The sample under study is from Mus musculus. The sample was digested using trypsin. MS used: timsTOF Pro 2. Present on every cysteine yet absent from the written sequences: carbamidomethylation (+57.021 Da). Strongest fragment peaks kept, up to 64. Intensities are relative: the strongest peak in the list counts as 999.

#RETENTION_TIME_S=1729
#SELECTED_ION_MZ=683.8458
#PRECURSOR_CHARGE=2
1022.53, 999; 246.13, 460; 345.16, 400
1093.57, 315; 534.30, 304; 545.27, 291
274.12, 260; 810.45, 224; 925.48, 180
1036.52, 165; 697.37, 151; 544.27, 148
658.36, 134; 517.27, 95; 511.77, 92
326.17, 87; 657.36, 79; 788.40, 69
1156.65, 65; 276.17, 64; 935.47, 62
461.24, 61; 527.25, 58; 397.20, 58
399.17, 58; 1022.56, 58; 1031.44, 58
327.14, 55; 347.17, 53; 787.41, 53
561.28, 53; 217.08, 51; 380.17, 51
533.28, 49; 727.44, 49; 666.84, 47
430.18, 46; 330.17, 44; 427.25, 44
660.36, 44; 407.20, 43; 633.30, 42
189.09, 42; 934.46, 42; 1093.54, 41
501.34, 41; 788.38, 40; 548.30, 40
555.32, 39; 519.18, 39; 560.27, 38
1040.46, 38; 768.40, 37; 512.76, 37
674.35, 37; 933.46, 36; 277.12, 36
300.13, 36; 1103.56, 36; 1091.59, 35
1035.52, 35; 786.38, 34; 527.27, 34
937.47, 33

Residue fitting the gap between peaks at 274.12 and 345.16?
A residue mass of 71.04, that of alanine (A), matches the observed gap of 71.04.

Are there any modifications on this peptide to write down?
Modifications to report: none.

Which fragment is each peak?
534.30 = y4, 697.37 = y5, 810.45 = y6, 925.48 = y7, 1022.53 = y8, 511.77 = y8^2, 1093.57 = y9, 274.12 = b2, 345.16 = b3, 517.27 = y4-17, 246.13 = a2, 326.17 = internal PDI

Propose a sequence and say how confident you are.
1. CLAPDIYPVYR 0.99

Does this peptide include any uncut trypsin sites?
There are none.

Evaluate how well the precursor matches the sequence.
Theoretical m/z = 683.8448, thus error = +1.4 ppm.

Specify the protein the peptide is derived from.
Vascular cell adhesion protein 1 (Vcam1, P29533), residues 137 to 147 (shared; other genes: 1).

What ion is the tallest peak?
m/z 1022.53 represents y8, namely the last 8 residues (PDIYPVYR), charge 1+.